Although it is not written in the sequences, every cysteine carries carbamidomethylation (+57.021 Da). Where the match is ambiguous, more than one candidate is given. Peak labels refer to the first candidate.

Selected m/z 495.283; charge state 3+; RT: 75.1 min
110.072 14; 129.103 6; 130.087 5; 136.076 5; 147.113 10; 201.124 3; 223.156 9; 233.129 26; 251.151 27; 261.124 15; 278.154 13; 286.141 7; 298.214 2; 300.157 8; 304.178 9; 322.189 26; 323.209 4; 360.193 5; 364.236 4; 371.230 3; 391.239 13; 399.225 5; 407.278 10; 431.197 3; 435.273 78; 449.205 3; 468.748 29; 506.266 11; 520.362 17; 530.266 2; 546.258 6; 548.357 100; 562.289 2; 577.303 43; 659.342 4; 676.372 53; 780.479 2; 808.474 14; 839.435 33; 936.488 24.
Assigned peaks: 147.11 y1+ +K, 278.15 y2+ +M, 391.24 y3+ +L, 506.27 y4+ +D, 577.30 y5+ +A, 676.37 y6+ +V, 839.44 y7+ +Y, 936.49 y8+ +P, 468.75 y8++, 251.15 b2+ +HL, 322.19 b3+ +A, 435.27 b4+ +L, 548.36 b5+ +L, 323.21 b6++ +P, 808.47 b7+ +Y, 129.10 y1-H2O+, 130.09 y1-NH3+, 261.12 y2-NH3+, 659.34 y6-NH3+, 304.18 b3-H2O+, 223.16 a2+, 407.28 a4+, 520.36 a5+, 780.48 a7+, 286.14 int(VAD), 298.21 int(LAL), 300.16 int(ADL), 360.19 int(PYV), 399.23 int(VADL), 431.20 int(ADLM), 449.21 int(YVAD), 546.26 int(PYVAD), 110.07 imm(H), 136.08 imm(Y)
Rank 1: HLALLPYVADLMK (firm, 99%)
Modified residues: none
Chemical formula: C70H114N16O17S
Theoretical neutral mass: 1482.8269 Da
Cleavages seen: 11 of 12
Neutral mass: 1482.827 Da

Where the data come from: Sample details: organism: mouse cecal microbiota; treatment: 100% U-13C glucose labelling; medium: deoxygenated M9 medium with 0.3 g/L sodium thioglycolate; setting: anaerobic incubation. Protein digestion was performed with trypsin. Fragmentation was carried out by HCD, with Orbitrap Fusion Lumos as the instrument.